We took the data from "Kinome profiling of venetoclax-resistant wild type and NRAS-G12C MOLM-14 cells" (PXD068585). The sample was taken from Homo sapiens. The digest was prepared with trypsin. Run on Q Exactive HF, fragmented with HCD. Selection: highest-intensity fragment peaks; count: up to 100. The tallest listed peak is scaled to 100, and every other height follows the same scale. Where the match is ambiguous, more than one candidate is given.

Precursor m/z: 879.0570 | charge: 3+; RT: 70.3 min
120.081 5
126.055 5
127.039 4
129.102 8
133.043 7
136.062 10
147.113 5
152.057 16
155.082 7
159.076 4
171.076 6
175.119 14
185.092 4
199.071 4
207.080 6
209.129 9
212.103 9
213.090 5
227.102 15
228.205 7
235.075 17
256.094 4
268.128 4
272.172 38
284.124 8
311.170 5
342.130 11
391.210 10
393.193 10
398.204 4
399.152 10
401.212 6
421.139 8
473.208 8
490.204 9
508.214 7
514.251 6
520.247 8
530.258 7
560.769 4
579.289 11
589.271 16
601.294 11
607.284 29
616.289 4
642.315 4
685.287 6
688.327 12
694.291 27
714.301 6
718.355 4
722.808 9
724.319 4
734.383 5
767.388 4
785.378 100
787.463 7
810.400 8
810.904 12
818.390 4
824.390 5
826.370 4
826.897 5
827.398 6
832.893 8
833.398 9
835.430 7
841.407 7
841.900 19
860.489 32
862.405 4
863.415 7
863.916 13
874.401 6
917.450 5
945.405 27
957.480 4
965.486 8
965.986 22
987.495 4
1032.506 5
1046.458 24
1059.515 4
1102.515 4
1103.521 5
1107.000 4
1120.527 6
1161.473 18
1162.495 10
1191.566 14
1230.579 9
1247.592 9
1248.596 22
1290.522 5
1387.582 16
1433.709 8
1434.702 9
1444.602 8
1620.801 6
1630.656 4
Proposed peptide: ESPGHVPSTLDAGPEDTC(+57.02)PSAEEPR
Match confidence: 99%
Chemical formula: C108H167N31O44S
Theoretical neutral mass: 2634.1504 Da
Share of listed intensity explained: 58%
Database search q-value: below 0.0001
Protein match: PAS domain-containing serine/threonine-protein kinase (PASK, Q96RG2)
Position in protein: 842-866
Marked peaks: 133.043 is imm C(cam), 155.082 is internal PG, 159.076 is internal SA, 175.119 is y1, 185.092 is internal SP, 199.071 is b2-H2O, 227.102 is internal PE, 272.172 is y2, 284.124 is internal GPE, 342.130 is internal PED, 391.210 is internal PGHV, 393.193 is y7²⁺, 399.152 is internal GPED, 401.212 is y3, 473.208 is y8²⁺, 490.204 is b5-H2O, 508.214 is b5, 514.251 is internal PSTLD, 530.258 is y4, 560.769 is b11²⁺, 579.289 is a6, 589.271 is b6-H2O, 601.294 is y5, 607.284 is b6, 685.287 is y12-H2O²⁺, 688.327 is y6, 694.291 is y12²⁺, 722.808 is y13²⁺, 785.378 is y7, 874.401 is b9-H2O, 945.405 is y8, 987.495 is b10-H2O, 1046.458 is y9, 1102.515 is b11-H2O, 1103.521 is b11-H2O+i, 1120.527 is b11, 1161.473 is y10, 1191.566 is b12, 1230.579 is b13-H2O, 1248.596 is b13, 1290.522 is y11, 1387.582 is y12, 1444.602 is y13, 1630.656 is y15